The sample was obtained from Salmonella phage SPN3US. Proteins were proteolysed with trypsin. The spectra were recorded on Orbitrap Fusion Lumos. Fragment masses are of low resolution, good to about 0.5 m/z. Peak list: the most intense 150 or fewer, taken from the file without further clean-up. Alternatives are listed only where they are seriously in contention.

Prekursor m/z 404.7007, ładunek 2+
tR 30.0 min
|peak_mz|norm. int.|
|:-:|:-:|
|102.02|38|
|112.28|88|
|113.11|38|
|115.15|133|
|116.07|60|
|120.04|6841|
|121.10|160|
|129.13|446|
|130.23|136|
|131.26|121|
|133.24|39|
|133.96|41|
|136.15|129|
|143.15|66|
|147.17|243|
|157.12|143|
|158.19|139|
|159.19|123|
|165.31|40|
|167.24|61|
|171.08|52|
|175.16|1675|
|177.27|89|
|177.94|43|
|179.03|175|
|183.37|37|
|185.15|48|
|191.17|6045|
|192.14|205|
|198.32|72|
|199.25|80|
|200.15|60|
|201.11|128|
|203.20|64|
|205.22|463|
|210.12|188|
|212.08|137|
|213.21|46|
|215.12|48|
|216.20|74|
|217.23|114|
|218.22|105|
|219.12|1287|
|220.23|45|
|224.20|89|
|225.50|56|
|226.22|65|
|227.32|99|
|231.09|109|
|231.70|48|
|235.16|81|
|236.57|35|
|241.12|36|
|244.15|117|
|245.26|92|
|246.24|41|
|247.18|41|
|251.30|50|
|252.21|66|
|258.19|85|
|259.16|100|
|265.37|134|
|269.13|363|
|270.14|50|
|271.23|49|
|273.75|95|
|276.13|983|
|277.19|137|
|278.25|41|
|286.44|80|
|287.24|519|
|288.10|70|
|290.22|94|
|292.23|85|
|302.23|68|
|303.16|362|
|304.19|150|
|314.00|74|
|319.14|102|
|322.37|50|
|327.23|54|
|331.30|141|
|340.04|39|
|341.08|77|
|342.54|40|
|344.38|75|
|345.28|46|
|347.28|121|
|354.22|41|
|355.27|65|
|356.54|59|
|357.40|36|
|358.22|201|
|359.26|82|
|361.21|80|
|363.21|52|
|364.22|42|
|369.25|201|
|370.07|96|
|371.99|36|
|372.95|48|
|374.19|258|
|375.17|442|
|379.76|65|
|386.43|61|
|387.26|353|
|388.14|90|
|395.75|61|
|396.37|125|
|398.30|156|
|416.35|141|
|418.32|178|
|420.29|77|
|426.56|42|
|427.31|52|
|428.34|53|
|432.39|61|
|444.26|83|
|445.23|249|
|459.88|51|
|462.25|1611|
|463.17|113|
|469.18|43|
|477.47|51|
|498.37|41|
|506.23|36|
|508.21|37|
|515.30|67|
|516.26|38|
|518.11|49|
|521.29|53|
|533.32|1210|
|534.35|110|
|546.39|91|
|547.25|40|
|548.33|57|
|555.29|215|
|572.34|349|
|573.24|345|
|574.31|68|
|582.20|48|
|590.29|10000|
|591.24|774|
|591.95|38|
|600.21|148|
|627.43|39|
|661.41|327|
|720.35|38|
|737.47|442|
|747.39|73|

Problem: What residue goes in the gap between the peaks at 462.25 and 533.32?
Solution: The observed gap, 71.07, agrees with the residue mass of alanine (A), 71.04.

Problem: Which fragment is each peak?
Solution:
- 175.16: y1+
- 375.17: y3+
- 462.25: y4+
- 533.32: y5+
- 590.29: y6+
- 737.47: y7+
- 369.25: y7++
- 219.12: b2+
- 276.13: b3+
- 358.22: y3-NH3+
- 445.23: y4-NH3+
- 572.34: y6-H2O+
- 191.17: a2+
- 120.04: imm F
- 463.17: y4+ isotope
- 534.35: y5+ isotope
- 591.24: y6+ isotope

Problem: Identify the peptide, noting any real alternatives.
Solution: AFGASAER
ID confidence: high

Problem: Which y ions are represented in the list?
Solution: y1, y3, y4, y5, y6 and y7.